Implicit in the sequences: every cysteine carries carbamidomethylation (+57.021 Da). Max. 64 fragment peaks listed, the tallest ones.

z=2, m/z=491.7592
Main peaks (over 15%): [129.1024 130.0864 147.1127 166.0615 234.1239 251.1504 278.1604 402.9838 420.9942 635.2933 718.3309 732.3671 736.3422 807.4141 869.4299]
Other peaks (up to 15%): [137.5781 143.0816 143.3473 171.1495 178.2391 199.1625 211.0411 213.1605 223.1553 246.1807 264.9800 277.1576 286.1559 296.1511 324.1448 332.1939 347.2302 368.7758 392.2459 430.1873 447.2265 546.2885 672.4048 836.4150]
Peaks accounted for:
mz,ion
147.11,y1
332.19,y3
447.23,y4
546.29,y5
732.37,y6
869.43,y7
251.15,b2
836.42,b7
129.10,y1-H2O
130.09,y1-NH3
430.19,y4-NH3
223.16,a2
286.16,internal-WV
296.15,internal-HW-CO
324.14,internal-HW
Match: IHWVDNAK
ID confidence: 0.99
Lower-ranked matches: none
PTMs: none
Calculated monoisotopic mass: 981.5032 Da
Backbone bonds with an ion: 6 of 7
Protein: Geranylgeranyl transferase type-2 subunit beta (LOC113492201, A0A7E5VAP8)
Observed mass: 981.504 Da

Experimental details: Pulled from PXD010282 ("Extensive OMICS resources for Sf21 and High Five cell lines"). Species in the dataset: Spodoptera frugiperda and Trichoplusia ni. Sample conditions: strain: High Five; material: cells; extract: tryptic peptides, high pH reversed-phase prefractionated; method: MaxQuant Andromeda peak list, HCD FTMS. The digest was prepared with trypsin. Peaks come from MaxQuant's processed lists, in which most multiply charged fragments are given as 1+.